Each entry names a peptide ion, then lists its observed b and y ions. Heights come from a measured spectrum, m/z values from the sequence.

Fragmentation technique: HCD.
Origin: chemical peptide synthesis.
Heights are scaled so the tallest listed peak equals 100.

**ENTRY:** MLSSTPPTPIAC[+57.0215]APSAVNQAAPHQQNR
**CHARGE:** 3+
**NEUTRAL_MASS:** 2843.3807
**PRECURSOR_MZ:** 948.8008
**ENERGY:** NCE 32
m/e,Abund,Annotation
175.119,5,y1
245.132,15,b2
289.162,2,y2
332.164,9,b3
341.673,2,y5^2+
390.199,9,y6^2+
417.220,4,y3
425.718,2,y7^2+
461.236,1,y8^2+
520.244,1,b5
545.279,5,y4
582.287,4,y10^2+
682.338,3,y5
759.382,3,y14^2+
779.391,46,y6
794.901,3,y15^2+
850.428,17,y7
910.434,3,y17^2+
921.465,12,y8
1015.503,13,y19^2+
1049.524,6,y9
1066.027,2,y20^2+
1114.553,7,y21^2+
1163.079,74,y22^2+
1163.566,100,y10
1213.603,2,y23^2+
1262.635,4,y11
1333.672,2,y12
1420.704,2,y13
1517.757,14,y14
1588.794,2,y15
1748.825,3,y16
1819.862,3,y17

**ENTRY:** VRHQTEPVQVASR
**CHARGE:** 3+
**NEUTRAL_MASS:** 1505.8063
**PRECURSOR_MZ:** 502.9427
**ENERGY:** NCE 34
m/e,Abund,Annotation
175.119,11,y1
256.177,7,b2
261.151,15,b4^2+
262.151,7,y2
311.675,28,b5^2+
333.188,29,y3
376.196,51,b6^2+
378.722,31,y7^2+
393.236,19,b3
424.722,58,b7^2+
432.257,48,y4
474.257,10,b8^2+
521.294,15,b4
538.286,7,b9^2+
560.315,100,y5
622.342,11,b5
623.339,3,b11^2+
659.383,26,y6
751.385,60,b6
756.436,78,y7
885.479,8,y8
947.506,10,b8

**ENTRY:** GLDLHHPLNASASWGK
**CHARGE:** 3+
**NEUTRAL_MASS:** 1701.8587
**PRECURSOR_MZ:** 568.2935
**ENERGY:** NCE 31
m/e,Abund,Annotation
147.113,20,y1
171.113,44,b2
204.134,45,y2
286.140,55,b3
337.174,7,b6^2+
385.701,16,b7^2+
390.214,35,y3
399.224,2,b4
442.243,21,b8^2+
477.246,38,y4
499.264,44,b9^2+
515.769,34,y10^2+
534.783,20,b10^2+
536.283,26,b5
548.283,30,y5
578.299,9,b11^2+
584.299,31,y11^2+
613.817,5,b12^2+
635.315,61,y6
652.828,26,y12^2+
657.333,6,b13^2+
673.342,85,b6
706.352,42,y7
709.370,17,y13^2+
766.884,85,y14^2+
770.394,9,b7
820.395,97,y8
883.478,5,b8
933.479,17,y9
997.521,2,b9
1030.532,100,y10
1167.591,17,y11

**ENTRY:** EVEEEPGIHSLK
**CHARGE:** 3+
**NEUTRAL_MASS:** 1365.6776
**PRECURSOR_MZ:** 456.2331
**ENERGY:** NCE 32
m/e,Abund,Annotation
147.113,26,y1
229.118,9,b2
242.648,1,y4^2+
260.197,7,y2
327.700,7,y6^2+
347.229,20,y3
376.227,100,y7^2+
484.288,30,y4
597.372,7,y5
654.393,23,y6
751.446,63,y7
880.489,5,y8

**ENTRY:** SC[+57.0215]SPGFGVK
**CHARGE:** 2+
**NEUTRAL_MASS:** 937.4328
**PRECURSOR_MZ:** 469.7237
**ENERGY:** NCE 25
m/e,Abund,Annotation
147.113,2,y1
246.181,1,y2
248.070,43,b2
302.676,3,y6^2+
303.203,3,y3
335.102,10,b3
346.192,1,y7^2+
426.208,10,y8^2+
450.271,2,y4
507.293,5,y5
604.345,47,y6
636.245,1,b6
691.377,100,y7
693.266,1,b7
792.334,1,b8
851.408,1,y8

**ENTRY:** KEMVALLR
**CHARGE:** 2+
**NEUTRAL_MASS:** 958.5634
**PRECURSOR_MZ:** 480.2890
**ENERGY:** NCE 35
m/e,Abund,Annotation
175.119,28,y1
258.145,7,b2
288.203,8,y2
389.185,4,b3
401.287,7,y3
472.324,29,y4
488.254,3,b4
571.393,32,y5
672.375,1,b6
702.433,93,y6
831.476,100,y7

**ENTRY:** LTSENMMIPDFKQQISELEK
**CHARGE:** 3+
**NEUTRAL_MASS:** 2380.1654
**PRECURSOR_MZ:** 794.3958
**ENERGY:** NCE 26
m/e,Abund,Annotation
147.113,3,y1
215.139,25,b2
276.155,2,y2
302.171,1,b3
389.239,3,y3
431.214,3,b4
487.761,1,y8^2+
518.282,1,y4
545.257,3,b5
551.809,3,y9^2+
605.314,6,y5
625.343,18,y10^2+
676.297,4,b6
682.856,2,y11^2+
718.398,3,y6
731.383,100,y12^2+
787.925,27,y13^2+
807.338,5,b7
846.457,3,y7
853.445,34,y14^2+
918.965,19,y15^2+
920.422,4,b8
974.515,7,y8
975.987,25,y16^2+
1040.508,8,y17^2+
1084.024,56,y18^2+
1102.610,2,y9
1132.501,1,b10
1134.548,13,y19^2+
1249.679,2,y10
1461.758,16,y12
1574.842,1,y13